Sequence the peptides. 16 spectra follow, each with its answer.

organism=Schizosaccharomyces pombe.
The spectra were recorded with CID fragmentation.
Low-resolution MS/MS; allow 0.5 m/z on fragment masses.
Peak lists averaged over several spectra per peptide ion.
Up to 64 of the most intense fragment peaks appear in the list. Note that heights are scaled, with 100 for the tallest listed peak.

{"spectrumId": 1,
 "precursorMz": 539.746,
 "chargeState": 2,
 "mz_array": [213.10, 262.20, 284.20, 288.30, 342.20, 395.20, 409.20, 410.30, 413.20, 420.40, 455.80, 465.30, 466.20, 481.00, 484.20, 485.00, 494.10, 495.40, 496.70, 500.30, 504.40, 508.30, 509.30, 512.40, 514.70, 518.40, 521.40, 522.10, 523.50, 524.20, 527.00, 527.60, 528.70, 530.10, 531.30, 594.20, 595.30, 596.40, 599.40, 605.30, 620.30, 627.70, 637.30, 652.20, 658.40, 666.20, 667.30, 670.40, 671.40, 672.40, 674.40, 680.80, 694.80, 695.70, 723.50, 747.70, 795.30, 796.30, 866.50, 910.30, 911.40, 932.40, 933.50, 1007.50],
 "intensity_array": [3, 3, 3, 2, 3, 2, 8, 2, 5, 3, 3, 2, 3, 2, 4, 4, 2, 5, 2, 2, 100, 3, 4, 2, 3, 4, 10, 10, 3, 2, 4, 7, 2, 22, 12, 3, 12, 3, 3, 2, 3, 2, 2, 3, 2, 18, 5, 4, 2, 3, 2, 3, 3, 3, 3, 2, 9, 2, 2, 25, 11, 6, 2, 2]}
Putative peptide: APDEAWFDK [99%]
Mods: none | Share of listed intensity explained: 59% | Protein: Delta(7)-sterol 5(6)-desaturase erg31 (erg31, O94457) | Residues: 252-260
Interpreted peaks:
mz,ion
262.20,y2
409.20,y3
595.30,y4
666.20,y5
795.30,y6
910.30,y7
1007.50,y8
504.40,y8^2
284.20,b3
413.20,b4
484.20,b5
670.40,b6
932.40,b8
395.20,b4-H2O
466.20,b5-H2O
652.20,b6-H2O
410.30,y3 isotope
596.40,y4 isotope
667.30,y5 isotope
796.30,y6 isotope
911.40,y7 isotope
933.50,b8 isotope

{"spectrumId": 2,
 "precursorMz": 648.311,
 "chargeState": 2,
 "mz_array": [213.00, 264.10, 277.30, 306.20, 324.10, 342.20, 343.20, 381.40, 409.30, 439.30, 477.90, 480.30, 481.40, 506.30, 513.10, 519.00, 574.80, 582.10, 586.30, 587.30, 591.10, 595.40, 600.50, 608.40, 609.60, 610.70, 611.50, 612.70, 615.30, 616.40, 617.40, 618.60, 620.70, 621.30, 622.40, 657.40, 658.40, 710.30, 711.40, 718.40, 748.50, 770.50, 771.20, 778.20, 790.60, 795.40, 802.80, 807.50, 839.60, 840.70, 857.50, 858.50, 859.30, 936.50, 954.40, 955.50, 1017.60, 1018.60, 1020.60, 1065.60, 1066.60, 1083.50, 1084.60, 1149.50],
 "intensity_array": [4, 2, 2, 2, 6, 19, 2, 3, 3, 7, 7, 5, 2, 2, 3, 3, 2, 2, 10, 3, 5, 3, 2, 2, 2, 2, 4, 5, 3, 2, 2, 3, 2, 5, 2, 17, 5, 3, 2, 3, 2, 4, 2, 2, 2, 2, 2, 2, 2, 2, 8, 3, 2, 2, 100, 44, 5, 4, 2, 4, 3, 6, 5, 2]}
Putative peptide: DPEPSIAFYEK [99%]
Mods: none | Share of listed intensity explained: 65% | Protein: Lactoylglutathione lyase (glo1, Q09751) | Residues: 176-186
Interpreted peaks:
mz,ion
586.30,y4
657.40,y5
770.50,y6
954.40,y8
477.90,y8^2
342.20,b3
710.30,b7
1020.60,b9
1149.50,b10
936.50,y8-H2O
1065.60,y9-H2O
324.10,b3-H2O
621.30,b6-H2O
857.50,y7 or b8
587.30,y4 isotope
622.40,b6-H2O isotope
658.40,y5 isotope
955.50,y8 isotope

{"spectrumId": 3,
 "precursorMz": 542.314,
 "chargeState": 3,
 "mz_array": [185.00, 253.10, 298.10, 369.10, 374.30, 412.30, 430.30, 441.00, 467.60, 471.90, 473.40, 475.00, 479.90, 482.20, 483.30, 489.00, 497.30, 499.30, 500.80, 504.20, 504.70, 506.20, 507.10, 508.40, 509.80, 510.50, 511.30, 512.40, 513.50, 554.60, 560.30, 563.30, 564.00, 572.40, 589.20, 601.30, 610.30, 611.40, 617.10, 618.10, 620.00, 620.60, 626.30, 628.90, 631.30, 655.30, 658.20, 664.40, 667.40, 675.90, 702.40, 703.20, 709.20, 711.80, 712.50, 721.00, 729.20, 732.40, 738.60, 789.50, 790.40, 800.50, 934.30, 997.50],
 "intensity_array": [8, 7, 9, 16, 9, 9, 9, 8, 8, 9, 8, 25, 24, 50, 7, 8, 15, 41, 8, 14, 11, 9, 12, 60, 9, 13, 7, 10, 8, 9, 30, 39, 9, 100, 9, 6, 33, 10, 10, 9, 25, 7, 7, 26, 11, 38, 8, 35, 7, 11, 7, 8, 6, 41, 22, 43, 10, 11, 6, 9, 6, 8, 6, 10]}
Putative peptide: ALIAIQGPETASVVQK [99%]
Mods: none | Share of listed intensity explained: 55% | Protein: Probable aminomethyltransferase, mitochondrial (gcv1, O14110) | Residues: 165-180
Interpreted peaks:
mz,ion
560.30,y5
631.30,y6
732.40,y7
479.90,y9^2
508.40,y10^2
572.40,y11^2
628.90,y12^2
664.40,y13^2
721.00,y14^2
185.00,b2
298.10,b3
369.10,b4
482.20,b5
610.30,b6
667.40,b7
626.30,b13^2
675.90,b14^2
997.50,y10-H2O
499.30,y10-H2O^2
655.30,y13-H2O^2
483.30,b5 isotope
611.40,b6 isotope

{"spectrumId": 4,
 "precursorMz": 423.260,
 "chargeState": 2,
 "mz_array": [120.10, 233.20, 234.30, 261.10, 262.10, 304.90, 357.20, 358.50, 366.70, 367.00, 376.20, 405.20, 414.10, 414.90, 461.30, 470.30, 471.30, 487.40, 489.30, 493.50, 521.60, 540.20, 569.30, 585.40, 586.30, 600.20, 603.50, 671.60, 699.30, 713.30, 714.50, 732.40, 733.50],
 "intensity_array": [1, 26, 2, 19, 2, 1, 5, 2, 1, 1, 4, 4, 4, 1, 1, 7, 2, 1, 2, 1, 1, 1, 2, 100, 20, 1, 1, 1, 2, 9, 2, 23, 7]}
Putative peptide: IFDLPIK [99%]
Mods: none | Share of listed intensity explained: 83% | Protein: Condensin complex subunit 1 (cnd1, O94679) | Residues: 384-390
Interpreted peaks:
mz,ion
357.20,y3
470.30,y4
585.40,y5
732.40,y6
261.10,b2
376.20,b3
586.30,b5
233.20,a2
414.10,prec-H2O^2
733.50,y6 isotope

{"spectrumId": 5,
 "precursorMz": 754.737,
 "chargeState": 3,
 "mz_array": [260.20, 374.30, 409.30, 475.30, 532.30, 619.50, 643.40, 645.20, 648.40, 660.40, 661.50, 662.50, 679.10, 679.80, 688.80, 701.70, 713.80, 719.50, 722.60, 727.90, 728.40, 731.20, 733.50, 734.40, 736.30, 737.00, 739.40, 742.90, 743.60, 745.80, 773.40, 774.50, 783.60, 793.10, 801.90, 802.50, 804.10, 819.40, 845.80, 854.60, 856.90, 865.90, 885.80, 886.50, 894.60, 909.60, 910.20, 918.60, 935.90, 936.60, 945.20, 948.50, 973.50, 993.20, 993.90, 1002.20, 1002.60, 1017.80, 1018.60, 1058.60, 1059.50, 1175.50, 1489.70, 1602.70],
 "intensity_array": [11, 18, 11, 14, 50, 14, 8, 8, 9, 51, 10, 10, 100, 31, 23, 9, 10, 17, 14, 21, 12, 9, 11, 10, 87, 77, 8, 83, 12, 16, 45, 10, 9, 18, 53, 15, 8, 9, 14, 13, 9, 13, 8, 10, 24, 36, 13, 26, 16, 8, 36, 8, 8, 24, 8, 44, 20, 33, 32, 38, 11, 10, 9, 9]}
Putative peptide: ELAIQTYENLNSLIQGTNLK [99%]
Mods: none | Share of listed intensity explained: 58% | Protein: ATP-dependent RNA helicase dbp3 (dbp3, Q10202) | Residues: 247-266
Interpreted peaks:
mz,ion
260.20,y2
374.30,y3
475.30,y4
532.30,y5
660.40,y6
773.40,y7
886.50,y8
973.50,y9
722.60,y13^2
804.10,y14^2
854.60,y15^2
918.60,y16^2
819.40,b7
948.50,b8
1175.50,b10
645.20,b11^2
688.80,b12^2
1489.70,b13
745.80,b13^2
1602.70,b14
801.90,b14^2
865.90,b15^2
894.60,b16^2
945.20,b17^2
1002.20,b18^2
1058.60,b19^2
643.40,y6-NH3
909.60,y16-H2O^2
409.30,b4-H2O
679.80,b12-H2O^2
736.30,b13-H2O^2
793.10,b14-H2O^2
885.80,b16-H2O^2
993.20,b18-H2O^2
993.90,b18-NH3^2
661.50,y6 isotope
774.50,y7 isotope

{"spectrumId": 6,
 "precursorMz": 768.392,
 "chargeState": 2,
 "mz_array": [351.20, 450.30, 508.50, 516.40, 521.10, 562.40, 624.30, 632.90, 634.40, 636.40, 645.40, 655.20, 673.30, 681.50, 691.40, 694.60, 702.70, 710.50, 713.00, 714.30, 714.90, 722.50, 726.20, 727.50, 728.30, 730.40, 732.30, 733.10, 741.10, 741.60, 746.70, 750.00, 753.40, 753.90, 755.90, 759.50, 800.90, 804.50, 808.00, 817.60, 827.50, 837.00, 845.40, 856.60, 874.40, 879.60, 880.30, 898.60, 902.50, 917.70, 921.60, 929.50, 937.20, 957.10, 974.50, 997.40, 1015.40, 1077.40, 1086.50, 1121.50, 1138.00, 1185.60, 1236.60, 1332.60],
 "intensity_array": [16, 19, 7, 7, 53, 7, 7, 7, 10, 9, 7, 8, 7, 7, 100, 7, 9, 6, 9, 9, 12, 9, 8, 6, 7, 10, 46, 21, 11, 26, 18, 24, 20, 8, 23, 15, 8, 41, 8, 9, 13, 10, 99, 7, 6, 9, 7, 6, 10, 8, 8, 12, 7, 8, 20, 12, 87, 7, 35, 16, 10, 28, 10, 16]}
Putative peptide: EVADFGLIGLAVM[+15.9949]GQ [99%]
Mods: oxidation on M13 | Share of listed intensity explained: 62% | Protein: 6-phosphogluconate dehydrogenase, decarboxylating (SPBC660.16, P78812) | Residues: 5-19
Interpreted peaks:
mz,ion
351.20,y3
450.30,y4
521.10,y5
634.40,y6
691.40,y7
804.50,y8
974.50,y10
1121.50,y11
1236.60,y12
562.40,b5
732.30,b7
845.40,b8
902.50,b9
1015.40,b10
1086.50,b11
1185.60,b12
1332.60,b13
673.30,y7-H2O
714.30,b7-H2O
827.50,b8-H2O
997.40,b10-H2O
874.40,a9
759.50,prec-H2O^2

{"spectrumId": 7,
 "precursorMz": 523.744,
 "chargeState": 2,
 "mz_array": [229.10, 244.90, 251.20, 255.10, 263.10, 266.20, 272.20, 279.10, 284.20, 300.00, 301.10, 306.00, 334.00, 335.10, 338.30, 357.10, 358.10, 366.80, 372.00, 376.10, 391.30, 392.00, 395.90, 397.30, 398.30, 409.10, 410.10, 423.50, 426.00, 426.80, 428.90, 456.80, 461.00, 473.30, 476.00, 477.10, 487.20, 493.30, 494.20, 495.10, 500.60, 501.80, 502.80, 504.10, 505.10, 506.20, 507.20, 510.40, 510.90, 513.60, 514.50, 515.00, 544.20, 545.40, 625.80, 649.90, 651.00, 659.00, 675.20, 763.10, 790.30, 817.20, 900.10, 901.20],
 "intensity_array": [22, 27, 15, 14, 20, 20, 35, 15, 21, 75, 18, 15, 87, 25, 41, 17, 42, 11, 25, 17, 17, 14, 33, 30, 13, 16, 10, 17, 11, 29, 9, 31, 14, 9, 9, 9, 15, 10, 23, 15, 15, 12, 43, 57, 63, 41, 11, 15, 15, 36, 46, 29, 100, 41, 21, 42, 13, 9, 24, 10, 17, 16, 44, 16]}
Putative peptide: C[+39.9949]IDMFIHK [98%]
Mods: cyclised carbamidomethylation on C1 | Share of listed intensity explained: 30% | Protein: 26S proteasome regulatory subunit rpn2 (rpn2, O74762) | Residues: 114-121
Interpreted peaks:
mz,ion
284.20,y2
397.30,y3
544.20,y4
675.20,y5
338.30,y5^2
790.30,y6
395.90,y6^2
372.00,b3
649.90,b5
763.10,b6
900.10,b7
229.10,a2
514.50,prec-H2O^2
651.00,b5 isotope
901.20,b7 isotope

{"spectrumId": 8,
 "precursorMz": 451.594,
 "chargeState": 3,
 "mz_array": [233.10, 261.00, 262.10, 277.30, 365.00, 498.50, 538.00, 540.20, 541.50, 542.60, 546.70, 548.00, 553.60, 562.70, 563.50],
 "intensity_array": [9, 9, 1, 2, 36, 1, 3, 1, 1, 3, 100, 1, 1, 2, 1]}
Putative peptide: FLPTLLDLHQR [90%]
Mods: none | Share of listed intensity explained: 92% | Protein: Probable dihydroorotase (ura2, Q9UTI0) | Residues: 150-160
Interpreted peaks:
mz,ion
277.30,y4^2
546.70,y9^2
365.00,y9^3
261.00,b2
538.00,y9-H2O^2
233.10,a2

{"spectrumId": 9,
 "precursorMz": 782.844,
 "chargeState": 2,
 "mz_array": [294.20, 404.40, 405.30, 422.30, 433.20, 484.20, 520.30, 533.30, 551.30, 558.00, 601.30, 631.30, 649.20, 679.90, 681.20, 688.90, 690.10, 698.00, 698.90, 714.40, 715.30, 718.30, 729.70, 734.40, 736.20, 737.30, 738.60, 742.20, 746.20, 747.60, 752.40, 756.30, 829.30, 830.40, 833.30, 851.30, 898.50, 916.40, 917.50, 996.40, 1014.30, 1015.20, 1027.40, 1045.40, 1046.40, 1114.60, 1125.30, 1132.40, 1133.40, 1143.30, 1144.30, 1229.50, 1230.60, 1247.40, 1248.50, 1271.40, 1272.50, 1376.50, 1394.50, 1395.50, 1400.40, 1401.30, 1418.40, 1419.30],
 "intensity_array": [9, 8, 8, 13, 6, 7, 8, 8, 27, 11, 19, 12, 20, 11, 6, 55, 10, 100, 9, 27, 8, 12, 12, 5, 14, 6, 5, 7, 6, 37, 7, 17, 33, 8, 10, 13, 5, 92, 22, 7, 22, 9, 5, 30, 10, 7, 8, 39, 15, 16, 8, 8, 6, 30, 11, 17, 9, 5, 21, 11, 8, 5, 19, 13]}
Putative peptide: AVFDSESDYEQFK [99%]
Mods: none | Share of listed intensity explained: 83% | Protein: Phosphoribosylformylglycinamidine synthase (ade3, O14228) | Residues: 1225-1237
Interpreted peaks:
mz,ion
294.20,y2
422.30,y3
551.30,y4
714.40,y5
829.30,y6
916.40,y7
1045.40,y8
1132.40,y9
1247.40,y10
1394.50,y11
698.00,y11^2
747.60,y12^2
433.20,b4
520.30,b5
649.20,b6
736.20,b7
851.30,b8
1014.30,b9
1143.30,b10
1271.40,b11
1418.40,b12
1027.40,y8-H2O
1229.50,y10-H2O
1376.50,y11-H2O
688.90,y11-H2O^2
718.30,b7-H2O
833.30,b8-H2O
996.40,b9-H2O
1125.30,b10-H2O
1400.40,b12-H2O
715.30,y5 isotope
737.30,b7 isotope
830.40,y6 isotope
917.50,y7 isotope
1015.20,b9 isotope
1046.40,y8 isotope
1133.40,y9 isotope
1144.30,b10 isotope
1230.60,y10-H2O isotope
1248.50,y10 isotope
1272.50,b11 isotope
1395.50,y11 isotope
1401.30,b12-H2O isotope
1419.30,b12 isotope

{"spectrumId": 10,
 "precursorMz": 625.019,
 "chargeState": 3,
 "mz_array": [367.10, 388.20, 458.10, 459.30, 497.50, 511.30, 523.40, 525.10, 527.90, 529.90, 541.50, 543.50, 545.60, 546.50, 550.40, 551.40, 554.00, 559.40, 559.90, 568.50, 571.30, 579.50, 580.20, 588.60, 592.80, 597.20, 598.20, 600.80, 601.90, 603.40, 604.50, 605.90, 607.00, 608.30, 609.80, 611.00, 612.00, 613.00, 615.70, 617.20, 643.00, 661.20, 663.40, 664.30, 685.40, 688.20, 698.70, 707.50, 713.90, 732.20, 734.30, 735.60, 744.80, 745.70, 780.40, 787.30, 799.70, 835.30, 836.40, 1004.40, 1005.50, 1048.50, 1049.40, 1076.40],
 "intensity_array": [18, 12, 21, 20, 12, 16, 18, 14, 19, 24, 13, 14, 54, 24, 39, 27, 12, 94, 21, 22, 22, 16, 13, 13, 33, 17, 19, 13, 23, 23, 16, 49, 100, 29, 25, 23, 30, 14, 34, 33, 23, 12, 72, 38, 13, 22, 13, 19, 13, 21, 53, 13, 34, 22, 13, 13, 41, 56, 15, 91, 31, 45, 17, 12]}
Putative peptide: EALAYLASPAVVAASAIAGK [99%]
Mods: none | Share of listed intensity explained: 27% | Protein: Homoaconitase, mitochondrial (lys2, Q9UT74) | Residues: 470-489
Interpreted peaks:
mz,ion
388.20,y4
617.20,y7
688.20,y8
787.30,y9
527.90,y12^2
571.30,y13^2
607.00,y14^2
663.40,y15^2
744.80,y16^2
780.40,y17^2
661.20,b6
732.20,b7
799.70,b17^2
835.30,b18^2

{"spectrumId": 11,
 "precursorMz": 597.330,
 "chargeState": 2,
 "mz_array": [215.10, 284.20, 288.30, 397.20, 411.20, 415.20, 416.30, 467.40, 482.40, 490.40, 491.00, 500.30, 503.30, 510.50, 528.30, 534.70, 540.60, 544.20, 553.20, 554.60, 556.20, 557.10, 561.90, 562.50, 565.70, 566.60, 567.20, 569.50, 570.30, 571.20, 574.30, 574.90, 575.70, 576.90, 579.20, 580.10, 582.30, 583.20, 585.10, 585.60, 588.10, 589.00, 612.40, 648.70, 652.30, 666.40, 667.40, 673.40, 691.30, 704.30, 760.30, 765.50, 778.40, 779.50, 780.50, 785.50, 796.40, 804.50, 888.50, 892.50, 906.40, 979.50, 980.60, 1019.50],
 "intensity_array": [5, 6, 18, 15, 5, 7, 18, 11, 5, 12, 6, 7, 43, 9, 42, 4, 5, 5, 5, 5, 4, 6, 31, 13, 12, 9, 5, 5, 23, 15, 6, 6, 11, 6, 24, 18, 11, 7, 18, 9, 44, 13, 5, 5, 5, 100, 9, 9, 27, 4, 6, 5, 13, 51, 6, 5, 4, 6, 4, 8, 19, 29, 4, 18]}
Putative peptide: DVSLLYSQLR [99%]
Mods: none | Share of listed intensity explained: 60% | Protein: tRNA (cytidine(32)/guanosine(34)-2'-O)-methyltransferase (trm7, O36015) | Residues: 170-179
Interpreted peaks:
mz,ion
288.30,y2
416.30,y3
503.30,y4
666.40,y5
779.50,y6
892.50,y7
979.50,y8
490.40,y8^2
215.10,b2
415.20,b4
528.30,b5
691.30,b6
778.40,b7
906.40,b8
1019.50,b9
284.20,b3-H2O
397.20,b4-H2O
673.40,b6-H2O
760.30,b7-H2O
888.50,b8-H2O
500.30,a5
588.10,prec-H2O^2
667.40,y5 isotope
780.50,y6 isotope
980.60,y8 isotope

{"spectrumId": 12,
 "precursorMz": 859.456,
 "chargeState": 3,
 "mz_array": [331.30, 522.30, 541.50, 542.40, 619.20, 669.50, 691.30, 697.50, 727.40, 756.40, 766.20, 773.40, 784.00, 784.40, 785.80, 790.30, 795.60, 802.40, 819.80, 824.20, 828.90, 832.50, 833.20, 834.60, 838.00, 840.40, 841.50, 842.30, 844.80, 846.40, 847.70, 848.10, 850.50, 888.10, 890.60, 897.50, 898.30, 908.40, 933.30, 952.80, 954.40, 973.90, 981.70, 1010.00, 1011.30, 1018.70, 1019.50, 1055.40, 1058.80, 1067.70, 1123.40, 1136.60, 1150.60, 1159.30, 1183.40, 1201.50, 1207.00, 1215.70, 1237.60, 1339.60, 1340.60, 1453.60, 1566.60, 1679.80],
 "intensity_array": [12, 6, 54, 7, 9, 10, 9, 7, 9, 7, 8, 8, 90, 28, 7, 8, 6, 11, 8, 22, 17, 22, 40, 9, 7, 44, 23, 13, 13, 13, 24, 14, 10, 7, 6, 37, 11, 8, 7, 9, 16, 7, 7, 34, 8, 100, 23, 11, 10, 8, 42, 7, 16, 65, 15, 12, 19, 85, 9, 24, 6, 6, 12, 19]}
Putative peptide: IGEGSFGM[+15.9949]LFQGVNLINNQPIALK [90%]
Mods: oxidation on M8 | Share of listed intensity explained: 56% | Protein: Casein kinase I homolog 3 (cki3, O74135) | Residues: 21-44
Interpreted peaks:
mz,ion
331.30,y3
541.50,y5
669.50,y6
897.50,y8
1237.60,y11
697.50,y13^2
908.40,b9
1055.40,b10
1183.40,b11
1339.60,b13
1453.60,b14
727.40,b14^2
1566.60,b15
784.00,b15^2
1679.80,b16
840.40,b16^2
954.40,b18^2
1018.70,b19^2
1159.30,b22^2
1215.70,b23^2
1123.40,b21^2 or y10
542.40,y5 isotope
1340.60,b13 isotope

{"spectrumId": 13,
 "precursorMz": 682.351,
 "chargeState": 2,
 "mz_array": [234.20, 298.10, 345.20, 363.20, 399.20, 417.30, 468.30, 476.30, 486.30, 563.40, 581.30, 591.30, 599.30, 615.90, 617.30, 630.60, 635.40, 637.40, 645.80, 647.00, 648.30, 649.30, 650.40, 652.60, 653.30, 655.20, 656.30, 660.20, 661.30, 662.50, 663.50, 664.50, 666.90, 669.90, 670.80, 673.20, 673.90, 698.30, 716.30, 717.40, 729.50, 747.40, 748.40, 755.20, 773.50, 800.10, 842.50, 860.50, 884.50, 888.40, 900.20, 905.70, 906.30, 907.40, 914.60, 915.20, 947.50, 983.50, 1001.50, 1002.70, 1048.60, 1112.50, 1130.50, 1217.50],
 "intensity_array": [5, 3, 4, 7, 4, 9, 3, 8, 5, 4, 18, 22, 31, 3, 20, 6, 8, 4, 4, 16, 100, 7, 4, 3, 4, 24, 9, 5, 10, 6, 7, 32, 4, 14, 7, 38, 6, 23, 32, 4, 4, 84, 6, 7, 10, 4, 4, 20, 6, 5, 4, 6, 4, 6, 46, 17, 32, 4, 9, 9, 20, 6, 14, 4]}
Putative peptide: DSLTSIVGDLESK [99%]
Mods: none | Share of listed intensity explained: 64% | Protein: Structural maintenance of chromosomes protein 1 (psm1, O94383) | Residues: 416-428
Interpreted peaks:
mz,ion
234.20,y2
363.20,y3
591.30,y5
648.30,y6
747.40,y7
860.50,y8
947.50,y9
1048.60,y10
581.30,y11^2
417.30,b4
617.30,b6
716.30,b7
773.50,b8
888.40,b9
1001.50,b10
1130.50,b11
1217.50,b12
345.20,y3-H2O
842.50,y8-H2O
298.10,b3-H2O
399.20,b4-H2O
486.30,b5-H2O
599.30,b6-H2O
698.30,b7-H2O
983.50,b10-H2O
1112.50,b11-H2O
673.20,prec-H2O^2
649.30,y6 isotope
717.40,b7 isotope
748.40,y7 isotope

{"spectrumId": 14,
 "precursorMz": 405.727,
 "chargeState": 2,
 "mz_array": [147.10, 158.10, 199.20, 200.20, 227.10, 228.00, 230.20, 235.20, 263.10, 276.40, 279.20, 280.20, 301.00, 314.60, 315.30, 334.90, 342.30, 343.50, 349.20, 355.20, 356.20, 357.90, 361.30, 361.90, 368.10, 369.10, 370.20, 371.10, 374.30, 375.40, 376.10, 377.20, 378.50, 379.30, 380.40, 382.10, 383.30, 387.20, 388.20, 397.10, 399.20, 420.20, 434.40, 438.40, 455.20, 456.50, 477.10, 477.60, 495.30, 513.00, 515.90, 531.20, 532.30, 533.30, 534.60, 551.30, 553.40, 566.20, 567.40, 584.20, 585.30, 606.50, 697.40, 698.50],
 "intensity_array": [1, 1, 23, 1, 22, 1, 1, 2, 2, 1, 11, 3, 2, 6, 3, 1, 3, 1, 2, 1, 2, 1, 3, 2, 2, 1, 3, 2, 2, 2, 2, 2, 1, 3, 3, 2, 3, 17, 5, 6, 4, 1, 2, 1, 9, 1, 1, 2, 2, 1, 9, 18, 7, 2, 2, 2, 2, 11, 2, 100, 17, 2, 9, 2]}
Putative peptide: IIDNHAK [95%]
Mods: none | Share of listed intensity explained: 51% | Protein: RanBD1 domain-containing protein C584.03c (SPCC584.03c, O94589) | Residues: 203-209
Interpreted peaks:
mz,ion
584.20,y5
697.40,y6
227.10,b2
342.30,b3
566.20,y5-H2O
199.20,a2
585.30,y5 isotope
698.50,y6 isotope

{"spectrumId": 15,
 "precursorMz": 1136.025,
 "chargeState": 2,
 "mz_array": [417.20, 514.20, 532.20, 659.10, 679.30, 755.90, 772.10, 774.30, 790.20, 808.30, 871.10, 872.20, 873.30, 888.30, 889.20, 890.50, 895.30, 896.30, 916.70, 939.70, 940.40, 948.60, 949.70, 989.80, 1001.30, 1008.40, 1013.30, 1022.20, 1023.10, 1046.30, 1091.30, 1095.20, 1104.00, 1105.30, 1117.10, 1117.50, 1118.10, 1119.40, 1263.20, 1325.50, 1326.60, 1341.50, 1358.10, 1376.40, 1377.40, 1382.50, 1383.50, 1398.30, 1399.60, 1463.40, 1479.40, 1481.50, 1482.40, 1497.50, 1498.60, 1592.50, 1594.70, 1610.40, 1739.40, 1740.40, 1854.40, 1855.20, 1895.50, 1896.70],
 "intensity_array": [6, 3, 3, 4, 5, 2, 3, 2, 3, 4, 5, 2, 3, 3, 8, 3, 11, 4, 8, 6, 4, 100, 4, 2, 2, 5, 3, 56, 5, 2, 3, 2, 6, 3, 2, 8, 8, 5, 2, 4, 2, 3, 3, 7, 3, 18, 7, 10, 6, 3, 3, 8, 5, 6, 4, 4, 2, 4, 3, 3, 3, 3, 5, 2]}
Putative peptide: EVFPGM[+15.9949]IVGGMELSEFDGANR [98%]
Mods: oxidation on M6 | Share of listed intensity explained: 65% | Protein: Thiamine thiazole synthase (thi2, P40998) | Residues: 274-294
Interpreted peaks:
mz,ion
417.20,y4
532.20,y5
679.30,y6
808.30,y7
895.30,y8
1008.40,y9
1325.50,y12
1382.50,y13
1481.50,y14
1594.70,y15
948.60,y18^2
1022.20,y19^2
889.20,b8
1376.40,b13
1592.50,b15
514.20,y5-H2O
1119.40,y10-H2O
659.10,b6-H2O
1117.50,b11-NH3
896.30,y8 isotope
1326.60,y12 isotope
1377.40,b13 isotope
1383.50,y13 isotope
1482.40,y14 isotope

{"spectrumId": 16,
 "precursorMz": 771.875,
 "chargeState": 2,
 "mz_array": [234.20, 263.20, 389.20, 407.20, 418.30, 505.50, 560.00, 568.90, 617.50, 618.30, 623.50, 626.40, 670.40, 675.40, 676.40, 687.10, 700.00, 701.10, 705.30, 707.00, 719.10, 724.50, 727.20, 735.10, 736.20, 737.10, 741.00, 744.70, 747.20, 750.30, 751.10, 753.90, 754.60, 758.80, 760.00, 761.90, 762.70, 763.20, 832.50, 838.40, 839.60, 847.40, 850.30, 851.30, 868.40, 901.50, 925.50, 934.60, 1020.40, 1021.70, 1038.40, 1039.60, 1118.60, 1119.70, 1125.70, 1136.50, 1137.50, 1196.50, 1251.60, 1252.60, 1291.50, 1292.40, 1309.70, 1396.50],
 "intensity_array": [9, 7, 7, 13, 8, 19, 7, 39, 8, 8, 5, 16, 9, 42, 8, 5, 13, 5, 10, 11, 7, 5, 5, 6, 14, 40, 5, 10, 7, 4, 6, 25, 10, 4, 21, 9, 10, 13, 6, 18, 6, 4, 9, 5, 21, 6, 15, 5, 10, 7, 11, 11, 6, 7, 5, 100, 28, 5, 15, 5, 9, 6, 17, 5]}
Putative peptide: GSFDPNSYGLSAISK [99%]
Mods: none | Share of listed intensity explained: 63% | Protein: Spindle pole body protein pcp1 (pcp1, Q92351) | Residues: 92-106
Interpreted peaks:
mz,ion
234.20,y2
418.30,y4
505.50,y5
675.40,y7
838.40,y8
925.50,y9
1039.60,y10
1136.50,y11
568.90,y11^2
1251.60,y12
626.40,y12^2
700.00,y13^2
407.20,b4
705.30,b7
868.40,b8
1038.40,b10
1196.50,b12
1309.70,b13
1118.60,y11-H2O
1119.70,y11-NH3
617.50,y12-H2O^2
389.20,b4-H2O
850.30,b8-H2O
1020.40,b10-H2O
618.30,b6 or y6
763.20,prec-H2O^2
676.40,y7 isotope
839.60,y8 isotope
1137.50,y11 isotope
1252.60,y12 isotope